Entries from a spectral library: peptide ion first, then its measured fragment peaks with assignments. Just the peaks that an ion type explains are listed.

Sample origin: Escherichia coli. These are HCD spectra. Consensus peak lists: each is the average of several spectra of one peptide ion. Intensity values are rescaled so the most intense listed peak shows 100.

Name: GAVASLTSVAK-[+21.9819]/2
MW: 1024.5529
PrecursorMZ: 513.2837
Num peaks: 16
101.071 28 a2
129.066 17 b2
200.140 8 a3
228.135 31 b3
240.133 5 y2
242.150 3 int. AVA
390.713 3 y8-H2O^2+
399.721 4 y8^2+
426.232 4 y4
449.255 11 y9^2+
527.281 7 y5
640.366 10 y6
727.396 49 y7
780.423 64 y8-H2O
798.433 100 y8
897.499 30 y9
Probability correct: 0.99

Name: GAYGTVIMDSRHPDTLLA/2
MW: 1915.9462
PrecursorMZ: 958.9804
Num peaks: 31
136.076 90 imm. Y
213.088 12 int. PD
215.140 21 int. TL
292.130 13 b3
314.135 19 int. PDT
422.204 12 a5
427.219 18 int. PDTL
432.189 36 b5-H2O
450.198 14 b5
521.272 12 a6
531.255 59 b6-H2O
549.269 17 b6
629.352 24 y6
644.343 22 b7-H2O
750.850 30 b14^2+
751.359 49 b14^2+ iso1
792.369 50 b15-H2O^2+
801.372 49 b15^2+
848.911 36 b16-H2O^2+
857.917 41 b16^2+
914.456 32 b17^2+
949.974 20 precursor-H2O^2+
950.474 26 precursor-NH3^2+
1009.546 66 y9
1124.571 42 y10
1151.551 27 b11
1255.611 83 y11
1288.615 62 b12
1368.699 100 y12
1467.761 34 y13
1625.836 17 y15
Probability correct: 0.99